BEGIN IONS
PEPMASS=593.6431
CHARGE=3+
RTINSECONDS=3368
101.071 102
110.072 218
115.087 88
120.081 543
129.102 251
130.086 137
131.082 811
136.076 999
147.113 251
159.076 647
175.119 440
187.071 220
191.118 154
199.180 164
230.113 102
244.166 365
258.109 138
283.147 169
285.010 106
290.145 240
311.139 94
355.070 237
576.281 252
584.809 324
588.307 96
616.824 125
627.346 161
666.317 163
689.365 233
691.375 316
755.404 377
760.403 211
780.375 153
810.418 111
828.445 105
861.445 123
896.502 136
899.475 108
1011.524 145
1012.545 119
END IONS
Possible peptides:
#1 IIRDEQYTALSNMPK [firm]
Elemental formula: C77H127N21O25S
Calculated mass: 1777.9033 Da
Precursor error: +2.4 ppm
Explained intensity: 37%
Cleavages seen: 8 of 14
Marked peaks:
* 147.113 = y1
* 244.166 = y2
* 576.281 = y5
* 689.365 = y6
* 760.403 = y7
* 861.445 = y8
* 627.346 = b5
* 755.404 = b6
* 129.102 = y1-H2O
* 130.086 = y1-NH3
* 199.180 = a2
* 101.071 = imm(Q)
* 136.076 = imm(Y)

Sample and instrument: Sample origin: Homo sapiens. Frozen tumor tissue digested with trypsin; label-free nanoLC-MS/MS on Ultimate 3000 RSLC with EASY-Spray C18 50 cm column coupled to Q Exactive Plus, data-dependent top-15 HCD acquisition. Experimental condition: material: tumor tissue; clinical group: adamantinomatous craniopharyngioma. Digestion protease: trypsin. Measured on Q Exactive Plus (HCD).